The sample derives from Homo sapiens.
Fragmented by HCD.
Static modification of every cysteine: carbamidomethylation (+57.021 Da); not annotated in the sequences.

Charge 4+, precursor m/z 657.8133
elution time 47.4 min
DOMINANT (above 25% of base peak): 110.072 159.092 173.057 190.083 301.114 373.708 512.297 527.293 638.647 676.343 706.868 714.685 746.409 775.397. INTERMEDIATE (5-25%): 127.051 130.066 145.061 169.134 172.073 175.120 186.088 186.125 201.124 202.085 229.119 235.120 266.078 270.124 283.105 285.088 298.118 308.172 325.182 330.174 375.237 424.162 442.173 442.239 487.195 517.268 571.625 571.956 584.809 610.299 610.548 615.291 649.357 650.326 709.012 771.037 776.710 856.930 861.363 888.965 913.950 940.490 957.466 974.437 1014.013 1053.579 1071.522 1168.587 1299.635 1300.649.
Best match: DGQWDLSNYHLMDLGHPHHSIR
Probability: 0.99
Formula: C115H166N36O34S; Monoisotopic mass: 2627.2088 Da; Intensity explained: 77%; Backbone bonds with an ion: 19 of 21; Organism: Homo sapiens; Neutral mass: 2627.224 Da
Explained peaks:
175.120 y1
375.237 y3
512.297 y4
649.357 y5
325.182 y5(2+)
746.409 y6
373.708 y6(2+)
442.239 y7(2+)
940.490 y8
1053.579 y9
527.293 y9(2+)
584.809 y10(2+)
1299.635 y11
650.326 y11(2+)
706.868 y12(2+)
775.397 y13(2+)
517.268 y13(3+)
856.930 y14(2+)
571.625 y14(3+)
913.950 y15(2+)
957.466 y16(2+)
638.647 y16(3+)
1014.013 y17(2+)
676.343 y17(3+)
1071.522 y18(2+)
714.685 y18(3+)
776.710 y19(3+)
173.057 b2
301.114 b3
487.195 b4
283.105 b3-H2O
145.061 a2
186.088 int. GQ
201.124 int. LS
202.085 int. SN
229.119 int. DL
235.120 int. HP
308.172 int. LGH
110.072 imm(H)
159.092 imm(W)
571.956 y14(3+)+i